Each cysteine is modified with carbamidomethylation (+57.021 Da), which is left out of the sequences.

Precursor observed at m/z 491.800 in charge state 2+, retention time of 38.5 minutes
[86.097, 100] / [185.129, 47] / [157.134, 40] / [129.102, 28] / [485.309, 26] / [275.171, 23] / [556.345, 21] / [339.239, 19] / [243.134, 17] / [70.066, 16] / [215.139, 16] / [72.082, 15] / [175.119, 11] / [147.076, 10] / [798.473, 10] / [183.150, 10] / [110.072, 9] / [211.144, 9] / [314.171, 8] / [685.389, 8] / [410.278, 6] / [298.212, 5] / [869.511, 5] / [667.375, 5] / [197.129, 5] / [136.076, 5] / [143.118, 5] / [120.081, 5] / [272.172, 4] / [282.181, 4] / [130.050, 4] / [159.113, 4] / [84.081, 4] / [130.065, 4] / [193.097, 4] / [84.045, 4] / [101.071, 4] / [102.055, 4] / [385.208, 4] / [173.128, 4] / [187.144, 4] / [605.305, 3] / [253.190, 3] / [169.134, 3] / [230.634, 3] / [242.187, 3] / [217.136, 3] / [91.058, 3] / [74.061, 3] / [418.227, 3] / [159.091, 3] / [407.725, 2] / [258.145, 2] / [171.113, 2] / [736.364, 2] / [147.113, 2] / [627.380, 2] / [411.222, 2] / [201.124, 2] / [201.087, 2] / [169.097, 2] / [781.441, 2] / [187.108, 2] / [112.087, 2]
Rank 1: LALEAPIKQ
Estimated confidence: almost certain
PTMs: none | Molecular formula: C45H79N11O13 | Share of listed intensity explained: 75% | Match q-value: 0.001 | Neutral mass: 981.585 Da | Cleavage: one end was not made by the enzyme | Stretches of unproven order: P6-I7
Fragment assignments: 70.07 immonium P; 84.05 immonium E-18; 84.08 immonium K-17; 86.10 immonium L/I; 101.07 immonium Q; 102.06 immonium E; 130.05 y1-17; 147.08 y1; 157.13 a2; 169.10 AP internal; 183.15 PI-28 internal; 185.13 b2; 201.09 EA internal; 211.14 PI internal; 215.14 LE-28 internal; 242.19 IK internal; 243.13 LE internal; 258.15 y2-17; 275.17 y2; 282.18 API internal; 298.21 b3; 314.17 ALE internal; 339.24 PIK internal; 385.21 ALEA internal; 410.28 APIK internal; 411.22 LEAP internal; 485.31 y4; 556.35 y5; 667.38 y6-18; 685.39 y6; 781.44 y7-17; 798.47 y7; 869.51 y8

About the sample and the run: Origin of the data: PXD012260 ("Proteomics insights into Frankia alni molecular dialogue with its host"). The sample under study is from Frankia alni ACN14a. The proteins underwent trypsin digestion. Acquisition instrument: Q Exactive.